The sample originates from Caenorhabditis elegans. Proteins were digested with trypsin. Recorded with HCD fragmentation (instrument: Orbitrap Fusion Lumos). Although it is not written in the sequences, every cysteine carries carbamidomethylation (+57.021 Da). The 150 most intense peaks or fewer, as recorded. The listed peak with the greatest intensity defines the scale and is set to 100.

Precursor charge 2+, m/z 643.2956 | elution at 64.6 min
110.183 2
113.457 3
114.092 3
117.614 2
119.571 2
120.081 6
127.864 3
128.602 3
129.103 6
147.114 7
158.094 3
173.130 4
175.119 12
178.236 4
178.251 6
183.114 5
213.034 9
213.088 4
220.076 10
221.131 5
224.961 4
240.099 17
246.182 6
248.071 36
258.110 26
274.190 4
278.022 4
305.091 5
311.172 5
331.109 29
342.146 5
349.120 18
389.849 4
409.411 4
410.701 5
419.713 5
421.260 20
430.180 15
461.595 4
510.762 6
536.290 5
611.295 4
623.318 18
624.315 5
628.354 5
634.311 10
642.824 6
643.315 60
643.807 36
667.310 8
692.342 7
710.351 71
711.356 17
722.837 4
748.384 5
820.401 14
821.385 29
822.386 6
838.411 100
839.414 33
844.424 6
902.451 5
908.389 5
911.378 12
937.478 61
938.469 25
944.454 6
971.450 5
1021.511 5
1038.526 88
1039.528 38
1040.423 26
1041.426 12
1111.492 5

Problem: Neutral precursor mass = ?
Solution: The m/z less the proton mass (1.00728), all multiplied by 2, is 1284.577 Da.

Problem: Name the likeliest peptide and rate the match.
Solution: SCTVQSSDFVR
Probability: 0.99

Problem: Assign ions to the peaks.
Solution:
y1: 175.12
y2: 274.19
y3: 421.26
y4: 536.29
y5: 623.32
y6: 710.35
y7: 838.41
y7++: 419.71
y8: 937.48
y9: 1038.53
b2: 248.07
b3: 349.12
b10: 1111.49
y1-NH3: 158.09
y6-H2O: 692.34
y7-H2O: 820.40
y7-NH3: 821.39
y7-H2O++: 410.70
y9-NH3: 1021.51
y9-H2O++: 510.76
b3-H2O: 331.11
b4-H2O: 430.18
a2: 220.08
F immonium: 120.08
y6 isotope: 711.36
y7-NH3 isotope: 822.39
y7 isotope: 839.41
y9 isotope: 1039.53

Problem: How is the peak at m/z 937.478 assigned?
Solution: It is y8 at m/z 937.478: the last 8 residues (VQSSDFVR), charge 1+.

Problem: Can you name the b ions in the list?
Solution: b2, b3 and b10.

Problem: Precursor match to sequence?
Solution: The m/z should be 643.2957 in theory, so the error is -0.2 ppm.

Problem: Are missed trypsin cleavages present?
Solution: None.